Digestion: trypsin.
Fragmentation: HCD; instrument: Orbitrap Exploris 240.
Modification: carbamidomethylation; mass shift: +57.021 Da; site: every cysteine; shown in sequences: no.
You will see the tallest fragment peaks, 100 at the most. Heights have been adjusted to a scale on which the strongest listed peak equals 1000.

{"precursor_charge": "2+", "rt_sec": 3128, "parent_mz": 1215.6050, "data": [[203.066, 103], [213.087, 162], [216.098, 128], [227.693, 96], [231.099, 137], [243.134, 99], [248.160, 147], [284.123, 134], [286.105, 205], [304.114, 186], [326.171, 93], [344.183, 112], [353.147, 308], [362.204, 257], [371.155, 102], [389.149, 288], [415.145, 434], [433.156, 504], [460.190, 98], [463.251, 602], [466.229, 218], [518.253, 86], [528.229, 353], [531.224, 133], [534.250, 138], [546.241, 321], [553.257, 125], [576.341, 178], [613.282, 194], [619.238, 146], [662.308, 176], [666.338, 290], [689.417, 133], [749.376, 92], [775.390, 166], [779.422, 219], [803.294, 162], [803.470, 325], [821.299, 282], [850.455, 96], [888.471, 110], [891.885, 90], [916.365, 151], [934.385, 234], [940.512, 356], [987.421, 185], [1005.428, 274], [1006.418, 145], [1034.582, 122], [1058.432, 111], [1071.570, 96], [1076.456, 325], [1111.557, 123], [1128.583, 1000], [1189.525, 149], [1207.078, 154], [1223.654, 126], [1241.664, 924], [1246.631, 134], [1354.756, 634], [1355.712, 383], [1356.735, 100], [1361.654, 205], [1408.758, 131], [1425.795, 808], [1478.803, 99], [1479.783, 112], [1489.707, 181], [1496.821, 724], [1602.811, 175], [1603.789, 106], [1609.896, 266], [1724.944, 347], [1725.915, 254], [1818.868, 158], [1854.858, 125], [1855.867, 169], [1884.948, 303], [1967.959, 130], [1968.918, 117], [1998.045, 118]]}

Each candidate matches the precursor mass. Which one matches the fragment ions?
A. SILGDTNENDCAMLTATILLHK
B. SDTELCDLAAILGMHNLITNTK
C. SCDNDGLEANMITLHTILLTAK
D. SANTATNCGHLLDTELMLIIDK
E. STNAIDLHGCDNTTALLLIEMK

Select B (SDTELCDLAAILGMHNLITNTK). Matches among the b and y ions: 0 for A, 28 for B, 0 for C, 2 for D and 0 for E.

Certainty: 99%
Ion assignments:
1128.583,y10
1241.664,y11
1425.795,y13
1496.821,y14
1354.756,y12
463.251,y4
433.156,b4
415.145,b4-H2O
940.512,y8
528.229,b5-H2O
1724.944,y16
803.470,y7
1076.456,b10
546.241,b5
1884.948,y17
389.149,internal-LCD
821.299,b7
1005.428,b9
1609.896,y15
362.204,y3
934.385,b8
286.105,b3-H2O
304.114,b3
987.421,b9-H2O
576.341,y5
1855.867,b17 M+1
803.294,b7-H2O
213.087,internal-TE-H2O
1207.078,precursor-NH3^2
916.365,b8-H2O
1189.525,b11
248.160,y2
231.099,internal-TE
689.417,y6
1408.758,y13-NH3
1967.959,b18
216.098,internal-TN
1223.654,y11-H2O
1854.858,b17
1111.557,y10-NH3
1998.045,y18
344.183,internal-TEL
1479.783,y14-NH3
1058.432,b10-H2O
203.066,b2
1478.803,y14-H2O
243.134,internal-EL
1071.570,y9
326.171,internal-TEL-H2O